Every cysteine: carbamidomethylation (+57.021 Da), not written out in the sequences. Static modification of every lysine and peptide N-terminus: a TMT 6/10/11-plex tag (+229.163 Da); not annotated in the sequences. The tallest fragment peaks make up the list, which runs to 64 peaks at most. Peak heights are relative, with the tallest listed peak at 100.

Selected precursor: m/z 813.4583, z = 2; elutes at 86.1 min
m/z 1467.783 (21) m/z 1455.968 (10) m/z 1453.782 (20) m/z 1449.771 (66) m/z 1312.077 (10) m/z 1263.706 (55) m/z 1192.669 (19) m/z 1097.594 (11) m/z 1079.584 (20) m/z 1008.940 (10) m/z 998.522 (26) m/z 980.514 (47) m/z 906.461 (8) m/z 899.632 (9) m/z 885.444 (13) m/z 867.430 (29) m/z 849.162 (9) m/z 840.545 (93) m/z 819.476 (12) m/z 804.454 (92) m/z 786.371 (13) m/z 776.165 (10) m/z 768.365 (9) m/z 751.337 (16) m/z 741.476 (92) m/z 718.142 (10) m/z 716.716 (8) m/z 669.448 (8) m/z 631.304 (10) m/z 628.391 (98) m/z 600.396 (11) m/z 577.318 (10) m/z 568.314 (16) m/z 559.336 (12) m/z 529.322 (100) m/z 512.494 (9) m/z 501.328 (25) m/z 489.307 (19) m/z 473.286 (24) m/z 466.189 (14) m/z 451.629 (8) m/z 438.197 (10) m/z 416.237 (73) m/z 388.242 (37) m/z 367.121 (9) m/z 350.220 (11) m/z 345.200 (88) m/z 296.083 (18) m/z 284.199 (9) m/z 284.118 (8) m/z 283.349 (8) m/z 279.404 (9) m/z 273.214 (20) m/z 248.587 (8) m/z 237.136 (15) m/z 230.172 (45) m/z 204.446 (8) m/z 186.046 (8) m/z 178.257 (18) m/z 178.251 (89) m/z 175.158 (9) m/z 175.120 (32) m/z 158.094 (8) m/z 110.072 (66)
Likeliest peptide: DALVLVH(+15.99)CAVGAR
Confidence: high
Chemical formula: C67[13C]4H121N20[15N]O20S
Calculated mass: 1624.8922 Da
Precursor error: +6.1 ppm
Bonds covered: 8 of 12
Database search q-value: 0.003
From protein: Rhodanese domain protein (Dhaf_1513, B8FP40)
Protein positions: 252-264
Species: Desulfitobacterium hafniense
Observed mass: 1624.902 Da
Residues whose order the peaks leave open: H7-C8, A9-A12
Assignments: {"529.32": "b3", "628.39": "b4", "840.55": "b6", "804.45": "precursor-H2O 2+", "741.48": "b5", "345.20": "b1", "416.24": "b2", "110.07": "Imm-H", "230.17": "intact tag", "388.24": "a2", "175.12": "y1", "998.52": "y9", "501.33": "a3", "473.29": "y5", "568.31": "b8-H2O 2+", "885.44": "y8", "786.37": "y7", "600.40": "a4", "1097.59": "y10", "577.32": "b8 2+", "284.20": "internal ALV", "158.09": "y1-NH3"}

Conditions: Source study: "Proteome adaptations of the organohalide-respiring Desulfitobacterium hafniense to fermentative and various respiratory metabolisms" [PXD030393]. Organism(s): Desulfitobacterium hafniense DCB-2. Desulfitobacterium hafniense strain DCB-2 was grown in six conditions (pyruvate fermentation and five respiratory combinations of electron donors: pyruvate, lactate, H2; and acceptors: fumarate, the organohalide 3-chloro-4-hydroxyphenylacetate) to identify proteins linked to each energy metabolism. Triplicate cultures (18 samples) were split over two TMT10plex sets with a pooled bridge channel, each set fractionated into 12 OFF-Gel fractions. Recorded for this sample: strain: DCB-2; material: cells; extract: OFF-Gel peptide fraction; fraction: 09. Digestion was done with trypsin. MS2 spectra: HCD, acquired on Orbitrap Fusion Lumos.